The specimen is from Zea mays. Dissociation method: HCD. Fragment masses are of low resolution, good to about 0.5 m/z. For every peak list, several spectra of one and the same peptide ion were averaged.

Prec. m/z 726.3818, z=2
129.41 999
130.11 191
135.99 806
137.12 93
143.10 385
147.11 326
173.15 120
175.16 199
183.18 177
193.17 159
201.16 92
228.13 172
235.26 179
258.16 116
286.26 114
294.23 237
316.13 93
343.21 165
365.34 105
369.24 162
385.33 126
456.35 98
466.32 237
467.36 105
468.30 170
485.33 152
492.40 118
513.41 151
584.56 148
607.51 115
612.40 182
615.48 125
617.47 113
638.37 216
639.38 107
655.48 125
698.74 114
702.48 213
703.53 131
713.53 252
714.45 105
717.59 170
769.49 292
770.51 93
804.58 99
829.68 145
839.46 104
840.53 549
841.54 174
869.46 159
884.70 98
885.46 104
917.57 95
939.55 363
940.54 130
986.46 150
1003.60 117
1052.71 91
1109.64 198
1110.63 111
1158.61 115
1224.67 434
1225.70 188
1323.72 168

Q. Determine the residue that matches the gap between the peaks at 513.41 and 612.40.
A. The separation is 98.99, consistent with valine (V) at residue mass 99.07.

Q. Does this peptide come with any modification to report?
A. No modification to report.

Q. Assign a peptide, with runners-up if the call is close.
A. KVDGLVAMGDTAFK (near certain)

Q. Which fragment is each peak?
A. 147.11: y1; 294.23: y2; 365.34: y3; 466.32: y4; 638.37: y6; 769.49: y7; 385.33: y7++; 840.53: y8; 939.55: y9; 1052.71: y10; 1109.64: y11; 1224.67: y12; 1323.72: y13; 228.13: b2; 343.21: b3; 513.41: b5; 612.40: b6; 986.46: b10; 1158.61: b12; 130.11: y1-NH3; 485.33: a5; 655.48: a7; 717.59: precursor-H2O++; 639.38: y6 M+1; 770.51: y7 M+1; 841.54: y8 M+1; 940.54: y9 M+1; 1110.63: y11 M+1; 1225.70: y12 M+1

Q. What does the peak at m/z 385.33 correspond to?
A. Assignment for m/z 385.33: y7++, i.e. the last 7 residues (MGDTAFK), charge 2+.

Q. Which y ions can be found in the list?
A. y1, y2, y3, y4, y6, y7, y8, y9, y10, y11, y12 and y13.